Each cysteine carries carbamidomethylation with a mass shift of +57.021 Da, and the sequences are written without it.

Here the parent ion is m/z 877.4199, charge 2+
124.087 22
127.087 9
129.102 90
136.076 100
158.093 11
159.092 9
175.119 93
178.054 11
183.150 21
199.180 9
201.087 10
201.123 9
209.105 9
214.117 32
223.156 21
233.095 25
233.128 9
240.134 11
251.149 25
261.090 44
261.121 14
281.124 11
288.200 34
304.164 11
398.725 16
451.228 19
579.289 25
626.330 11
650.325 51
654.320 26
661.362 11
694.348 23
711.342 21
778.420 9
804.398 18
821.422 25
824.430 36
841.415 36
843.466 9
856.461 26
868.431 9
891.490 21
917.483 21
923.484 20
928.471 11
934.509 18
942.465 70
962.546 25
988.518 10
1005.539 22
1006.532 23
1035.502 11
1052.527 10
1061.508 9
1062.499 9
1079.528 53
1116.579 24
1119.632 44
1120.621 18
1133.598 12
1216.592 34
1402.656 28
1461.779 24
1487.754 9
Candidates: {"MEVNM[+15.9949]QALK[+43.0058]AQFER": "fairly confident, 90%"}
Mods: oxidation on M5 and carbamylation on K9
Source protein: Myosin motor domain-containing protein (DPMN_026642, A0A9D4RDQ0)
Location: 1458-1471
Protein's organism: Dreissena polymorpha
Observed mass: 1752.825 Da
Residues whose order the peaks leave open: M1-E2, V3-M5
Matched peaks: 175.119: y1, 304.164: y2, 451.228: y3, 579.289: y4, 650.325: y5, 821.422: y6, 934.509: y7, 1005.539: y8, 1133.598: y9, 261.090: b2, 158.093: y1-NH3, 804.398: y6-NH3, 917.483: y7-NH3, 988.518: y8-NH3, 1116.579: y9-NH3, 233.095: a2

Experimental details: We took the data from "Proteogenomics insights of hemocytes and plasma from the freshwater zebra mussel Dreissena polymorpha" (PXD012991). Source organism: Dreissena polymorpha. The digest was prepared with trypsin. Tandem mass spectra were obtained on Q Exactive.